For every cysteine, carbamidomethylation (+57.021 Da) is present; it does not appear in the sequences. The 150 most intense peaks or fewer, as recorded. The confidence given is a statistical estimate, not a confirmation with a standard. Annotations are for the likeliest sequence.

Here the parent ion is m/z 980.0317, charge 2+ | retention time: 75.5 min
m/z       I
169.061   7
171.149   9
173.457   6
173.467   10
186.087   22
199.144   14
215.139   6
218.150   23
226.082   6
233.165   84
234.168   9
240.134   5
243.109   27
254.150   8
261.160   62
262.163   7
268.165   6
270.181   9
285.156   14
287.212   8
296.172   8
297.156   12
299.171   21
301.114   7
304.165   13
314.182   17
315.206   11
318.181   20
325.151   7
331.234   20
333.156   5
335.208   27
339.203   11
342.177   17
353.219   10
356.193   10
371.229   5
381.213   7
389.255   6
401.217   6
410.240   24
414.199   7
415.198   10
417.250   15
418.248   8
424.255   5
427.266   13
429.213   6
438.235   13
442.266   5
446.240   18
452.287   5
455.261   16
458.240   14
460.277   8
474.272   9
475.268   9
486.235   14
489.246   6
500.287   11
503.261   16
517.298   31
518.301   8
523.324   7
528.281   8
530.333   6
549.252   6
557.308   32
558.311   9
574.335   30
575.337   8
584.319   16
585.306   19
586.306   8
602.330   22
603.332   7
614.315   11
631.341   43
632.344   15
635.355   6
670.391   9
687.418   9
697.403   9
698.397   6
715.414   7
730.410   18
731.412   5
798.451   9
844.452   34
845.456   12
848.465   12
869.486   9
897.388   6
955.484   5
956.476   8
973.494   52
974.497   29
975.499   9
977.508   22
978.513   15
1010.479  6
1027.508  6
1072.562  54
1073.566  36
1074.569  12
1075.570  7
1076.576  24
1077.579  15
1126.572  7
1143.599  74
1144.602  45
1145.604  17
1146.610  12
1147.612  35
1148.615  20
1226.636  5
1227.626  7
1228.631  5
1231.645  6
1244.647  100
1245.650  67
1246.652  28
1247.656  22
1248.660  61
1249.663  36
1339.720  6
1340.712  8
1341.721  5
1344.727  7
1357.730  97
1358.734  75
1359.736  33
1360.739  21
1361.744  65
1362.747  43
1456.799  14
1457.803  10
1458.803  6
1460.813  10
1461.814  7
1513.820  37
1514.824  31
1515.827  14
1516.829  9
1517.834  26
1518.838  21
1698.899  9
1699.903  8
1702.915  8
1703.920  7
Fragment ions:
218.150: y2+
331.234: y3+
460.277: y4+
517.298: y5+
631.341: y6+
730.410: y7+
844.452: y8+
973.494: y9+
1072.562: y10+
1143.599: y11+
1244.647: y12+
1357.730: y13+
1456.799: y14+
1513.820: y15+
1698.899: y17+
261.160: b2+
318.181: b3+
446.240: b4+
503.261: b5+
602.330: b6+
715.414: b7+
442.266: y4-H2O+
614.315: y6-NH3+
955.484: y9-H2O+
956.476: y9-NH3+
1126.572: y11-NH3+
1226.636: y12-H2O+
1227.626: y12-NH3+
1339.720: y13-H2O+
1340.712: y13-NH3+
429.213: b4-NH3+
486.235: b5-NH3+
584.319: b6-H2O+
585.306: b6-NH3+
697.403: b7-H2O+
798.451: b8-H2O+
869.486: b9-H2O+
233.165: a2+
418.248: a4+
475.268: a5+
574.335: a6+
687.418: a7+
186.087: internal GQ
215.139: internal LT
243.109: internal GQG
270.181: internal GVL
285.156: internal QGV
299.171: internal LGQ
301.114: internal NGE
342.177: internal GQGV
356.193: internal LGQG
371.229: internal GVLT
414.199: internal AVEN
234.168: a2+ isotope
262.163: b2+ isotope
518.301: y5+ isotope
575.337: a6+ isotope
586.306: b6-NH3+ isotope
603.332: b6+ isotope
632.344: y6+ isotope
731.412: y7+ isotope
845.456: y8+ isotope
974.497: y9+ isotope
975.499: y9+ 2nd isotope
1073.566: y10+ isotope
1074.569: y10+ 2nd isotope
1075.570: y10+ 3rd isotope
1144.602: y11+ isotope
1145.604: y11+ 2nd isotope
1146.610: y11+ 3rd isotope
1228.631: y12-NH3+ isotope
1245.650: y12+ isotope
1246.652: y12+ 2nd isotope
1247.656: y12+ 3rd isotope
1341.721: y13-NH3+ isotope
1358.734: y13+ isotope
1359.736: y13+ 2nd isotope
1360.739: y13+ 3rd isotope
1457.803: y14+ isotope
1458.803: y14+ 2nd isotope
1514.824: y15+ isotope
1515.827: y15+ 2nd isotope
1516.829: y15+ 3rd isotope
1699.903: y17+ isotope
Putative peptide: FLGQGVLTAVENVNGEIAK
Confidence in the match: 99%
Chemical formula: C87H143N23O28 | Precursor neutral mass: 1958.049 Da

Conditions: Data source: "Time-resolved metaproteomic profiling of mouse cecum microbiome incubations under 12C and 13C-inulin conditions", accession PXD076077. Protease: trypsin. Spectra from Orbitrap Fusion, fragmentation method HCD.